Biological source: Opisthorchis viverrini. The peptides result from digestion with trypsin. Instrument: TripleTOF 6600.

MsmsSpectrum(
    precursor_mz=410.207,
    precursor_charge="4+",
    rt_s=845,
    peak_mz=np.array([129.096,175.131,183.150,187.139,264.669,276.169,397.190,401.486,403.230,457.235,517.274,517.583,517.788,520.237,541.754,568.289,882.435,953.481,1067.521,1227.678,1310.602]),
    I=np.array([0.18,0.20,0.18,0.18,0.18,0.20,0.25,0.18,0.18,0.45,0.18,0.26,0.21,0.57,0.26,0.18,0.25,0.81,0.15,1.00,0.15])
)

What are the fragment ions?
276.169 = y2+, 397.190 = y6-H2O++, 457.235 = b4+, 520.237 = y4+, 541.754 = y9++, 882.435 = y7+, 953.481 = y8+, 1310.602 = y11+

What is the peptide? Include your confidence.
1. AQKEVEAAYKDETR	firm

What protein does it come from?
Alpha-1,4 glucan phosphorylase (T265_00887, A0A075ABK6), residues 806 to 819; the same sequence is also encoded elsewhere (other genes: 1).

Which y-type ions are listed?
y2, y4, y7, y8, y9 and y11.